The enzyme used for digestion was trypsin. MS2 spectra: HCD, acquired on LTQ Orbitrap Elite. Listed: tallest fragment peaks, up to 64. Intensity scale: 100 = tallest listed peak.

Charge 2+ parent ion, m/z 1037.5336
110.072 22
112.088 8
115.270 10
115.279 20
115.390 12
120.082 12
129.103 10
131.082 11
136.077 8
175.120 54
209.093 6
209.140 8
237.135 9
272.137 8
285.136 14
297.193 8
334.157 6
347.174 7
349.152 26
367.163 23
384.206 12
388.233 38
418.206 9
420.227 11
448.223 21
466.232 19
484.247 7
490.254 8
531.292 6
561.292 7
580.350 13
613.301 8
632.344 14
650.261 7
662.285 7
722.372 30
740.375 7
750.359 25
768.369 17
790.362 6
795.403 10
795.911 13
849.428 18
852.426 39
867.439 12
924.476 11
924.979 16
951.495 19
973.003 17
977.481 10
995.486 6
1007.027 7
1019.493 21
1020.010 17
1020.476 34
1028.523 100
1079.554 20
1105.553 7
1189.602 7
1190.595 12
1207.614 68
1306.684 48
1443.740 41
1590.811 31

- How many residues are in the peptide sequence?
  18 residues in total.

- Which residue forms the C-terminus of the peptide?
  That is arginine (R).

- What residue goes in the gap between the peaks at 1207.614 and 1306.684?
  Peak-to-peak difference 99.070; matches valine (V), residue mass 99.068.

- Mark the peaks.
  175.120 -> y1 +R, 418.206 -> y3 +NE, 531.292 -> y4 +L, 632.344 -> y5 +T, 795.403 -> y6 +Y, 852.426 -> y7 +G, 951.495 -> y8 +V, 1079.554 -> y9 +Q, 1207.614 -> y10 +Q, 1306.684 -> y11 +V, 1443.740 -> y12 +H, 722.372 -> y12^2, 1590.811 -> y13 +F, 795.911 -> y13^2, 924.476 -> y16^2 +GTV, 973.003 -> y17^2 +P, 484.247 -> b5, 768.369 -> b7 +FH, 867.439 -> b8 +V, 1189.602 -> y10-H2O, 1190.595 -> y10-NH3, 209.093 -> b2-H2O, 367.163 -> b4-H2O, 466.232 -> b5-H2O, 613.301 -> b6-H2O, 750.359 -> b7-H2O, 849.428 -> b8-H2O, 977.481 -> b9-H2O, 1105.553 -> b10-H2O, 740.375 -> a7, 1028.523 -> p-H2O^2, 209.140 -> int(HV-CO), 237.135 -> int(HV), 285.136 -> int(FH), 384.206 -> int(VFH), 448.223 -> int(QVGY), 110.072 -> immonium H, 112.088 -> immonium R-NH3, 120.082 -> immonium F, 136.077 -> immonium Y, 924.979 -> y16^2 13C

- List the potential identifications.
  EPGTVFHVQQVGYTLNER (highly likely)

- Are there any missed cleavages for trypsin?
  No.